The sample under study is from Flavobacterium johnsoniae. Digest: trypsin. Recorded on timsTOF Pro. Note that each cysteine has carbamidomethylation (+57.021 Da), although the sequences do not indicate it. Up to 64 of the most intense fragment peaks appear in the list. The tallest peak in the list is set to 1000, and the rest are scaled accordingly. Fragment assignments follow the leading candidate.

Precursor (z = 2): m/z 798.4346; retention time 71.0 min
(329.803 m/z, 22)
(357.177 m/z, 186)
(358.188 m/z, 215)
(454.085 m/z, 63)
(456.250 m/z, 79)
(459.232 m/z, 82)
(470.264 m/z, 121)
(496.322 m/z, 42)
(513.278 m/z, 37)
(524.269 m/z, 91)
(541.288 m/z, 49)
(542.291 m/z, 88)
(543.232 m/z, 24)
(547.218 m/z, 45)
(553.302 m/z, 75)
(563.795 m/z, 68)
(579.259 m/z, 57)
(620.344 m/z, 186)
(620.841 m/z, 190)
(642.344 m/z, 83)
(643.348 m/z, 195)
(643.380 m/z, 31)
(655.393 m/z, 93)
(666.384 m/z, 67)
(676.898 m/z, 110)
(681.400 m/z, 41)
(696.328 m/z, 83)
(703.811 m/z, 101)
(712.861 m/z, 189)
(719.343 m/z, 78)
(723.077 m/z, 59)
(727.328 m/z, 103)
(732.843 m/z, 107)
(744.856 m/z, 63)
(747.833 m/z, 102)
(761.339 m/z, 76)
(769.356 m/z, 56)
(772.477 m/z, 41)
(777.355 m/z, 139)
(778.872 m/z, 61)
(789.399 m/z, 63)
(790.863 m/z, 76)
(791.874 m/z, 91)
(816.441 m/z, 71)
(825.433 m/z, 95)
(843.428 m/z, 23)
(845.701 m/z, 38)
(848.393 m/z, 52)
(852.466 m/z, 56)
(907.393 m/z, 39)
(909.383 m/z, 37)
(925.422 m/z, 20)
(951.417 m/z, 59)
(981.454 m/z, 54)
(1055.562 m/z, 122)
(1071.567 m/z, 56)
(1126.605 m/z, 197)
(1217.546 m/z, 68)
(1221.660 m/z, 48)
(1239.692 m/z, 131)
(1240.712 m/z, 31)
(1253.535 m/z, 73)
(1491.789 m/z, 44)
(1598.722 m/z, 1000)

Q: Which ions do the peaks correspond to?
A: {"b3": 357.177, "b4": 470.264, "y4": 496.322, "b5-NH3": 524.269, "b5": 541.288, "y10²⁺": 563.795, "y11²⁺": 620.344, "y11²⁺ 13C": 620.841, "b6": 642.344, "y12²⁺": 676.898, "y6": 681.400, "y9": 1055.562, "y10": 1126.605, "y11-H2O": 1221.660, "y11": 1239.692}

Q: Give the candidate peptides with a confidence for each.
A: NEIIATICNAVIHK (high, 99%)

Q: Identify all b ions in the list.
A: b3, b4, b5 and b6.

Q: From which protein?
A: Uncharacterized protein (Fjoh_4367, A5FBP1), residues 174 to 187.